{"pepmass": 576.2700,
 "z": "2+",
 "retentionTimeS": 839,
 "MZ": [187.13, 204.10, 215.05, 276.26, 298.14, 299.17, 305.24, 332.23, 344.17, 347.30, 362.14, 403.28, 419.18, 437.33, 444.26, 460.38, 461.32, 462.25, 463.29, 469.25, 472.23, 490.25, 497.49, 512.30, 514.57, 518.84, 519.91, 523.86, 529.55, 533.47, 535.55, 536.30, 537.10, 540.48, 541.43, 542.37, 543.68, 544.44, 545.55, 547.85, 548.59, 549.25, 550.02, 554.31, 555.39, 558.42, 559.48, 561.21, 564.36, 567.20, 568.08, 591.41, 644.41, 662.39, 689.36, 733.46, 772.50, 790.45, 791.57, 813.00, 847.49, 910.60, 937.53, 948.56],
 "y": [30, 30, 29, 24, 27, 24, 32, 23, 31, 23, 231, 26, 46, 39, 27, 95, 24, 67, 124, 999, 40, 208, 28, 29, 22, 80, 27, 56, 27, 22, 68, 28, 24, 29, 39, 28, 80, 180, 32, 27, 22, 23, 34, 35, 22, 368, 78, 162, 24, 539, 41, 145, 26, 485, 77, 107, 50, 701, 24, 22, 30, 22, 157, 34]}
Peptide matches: {"DVM(+15.99)GAAQTGTGK": "99%"}
Explained intensity: 71%; Bond coverage: 9 of 11; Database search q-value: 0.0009; Measured neutral mass: 1150.525 Da; Order not fixed by the main ion series: T8-G9, G11-K12
Fragment ions:
ion	m/z
y2	204.10
y3	305.24
y5	463.29
y6	591.41
y7	662.39
y8	733.46
y9	790.45
y10	937.53
y10++	469.25
y11++	518.84
b2	215.05
b3	362.14
b4	419.18
b5	490.25
b6	561.21
b7	689.36
b9	847.49
b10	948.56
y7-H2O	644.41
y10-H2O++	460.38
b5-H2O	472.23
a5	462.25
prec-H2O++	567.20
y9 isotope	791.57

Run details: Recorded for this sample: organism: groundwater microbial community; material: filtered groundwater biomass; setting: high-CO2 cold-water geyser groundwater; extract: SDS protein extract, in-gel tryptic digest. Protease used: trypsin. Peptides were fragmented with CID and the spectra were recorded on LTQ Orbitrap Elite. Expect fragment mass errors of up to 0.5 m/z.